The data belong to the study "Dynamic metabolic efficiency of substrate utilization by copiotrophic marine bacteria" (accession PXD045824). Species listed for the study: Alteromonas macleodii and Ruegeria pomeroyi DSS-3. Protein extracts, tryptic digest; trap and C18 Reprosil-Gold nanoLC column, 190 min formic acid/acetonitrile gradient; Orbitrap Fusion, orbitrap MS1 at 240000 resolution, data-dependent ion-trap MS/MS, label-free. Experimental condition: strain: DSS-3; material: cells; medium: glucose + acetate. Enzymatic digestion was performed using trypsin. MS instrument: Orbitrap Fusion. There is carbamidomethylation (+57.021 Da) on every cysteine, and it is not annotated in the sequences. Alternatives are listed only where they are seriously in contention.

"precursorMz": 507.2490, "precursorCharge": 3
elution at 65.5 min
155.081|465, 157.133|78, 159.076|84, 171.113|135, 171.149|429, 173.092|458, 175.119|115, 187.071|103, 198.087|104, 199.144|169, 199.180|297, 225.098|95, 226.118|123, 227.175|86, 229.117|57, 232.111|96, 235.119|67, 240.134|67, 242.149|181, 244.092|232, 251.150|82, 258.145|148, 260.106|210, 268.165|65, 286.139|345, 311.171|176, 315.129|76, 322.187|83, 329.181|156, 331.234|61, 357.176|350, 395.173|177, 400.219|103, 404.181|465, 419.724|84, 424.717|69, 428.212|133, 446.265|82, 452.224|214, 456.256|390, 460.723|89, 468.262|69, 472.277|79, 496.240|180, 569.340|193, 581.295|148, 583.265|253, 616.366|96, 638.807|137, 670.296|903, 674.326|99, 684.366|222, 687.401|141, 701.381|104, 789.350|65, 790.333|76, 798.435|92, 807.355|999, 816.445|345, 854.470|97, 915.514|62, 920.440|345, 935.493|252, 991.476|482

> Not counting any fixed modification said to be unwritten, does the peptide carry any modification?
Modifications to report: none.

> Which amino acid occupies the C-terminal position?
Residue: arginine (R).

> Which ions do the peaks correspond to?
175.119 y1+ +R, 452.224 y4+ +GYG, 583.265 y5+ +M, 670.296 y6+ +S, 807.355 y7+ +H, 404.181 y7++, 920.440 y8+ +I, 460.723 y8++, 991.476 y9+ +A, 496.240 y9++, 581.295 y11++ +GI, 638.807 y12++ +D, 674.326 y13++ +A, 173.092 b2+ +AT, 789.350 y7-H2O+, 790.333 y7-NH3+, 395.173 y7-H2O++, 155.081 b2-H2O+, 226.118 b3-H2O+, 171.113 GI internal, 187.071 AD internal, 225.098 HS internal, 242.149 GIA internal, 244.092 ADG internal, 251.150 IH internal, 286.139 DGI internal, 322.187 AIH internal, 357.176 ADGI internal

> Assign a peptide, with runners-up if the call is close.
- ATADGIAIHSMGYGR [very strong, 99%]
Probable co-eluting peptide: ASGLDLPSPR [z=2] - 159.076 b2+, 329.181 b4+, 456.256 y4+, 569.340 y5+, 684.366 y6+, 854.470 y8+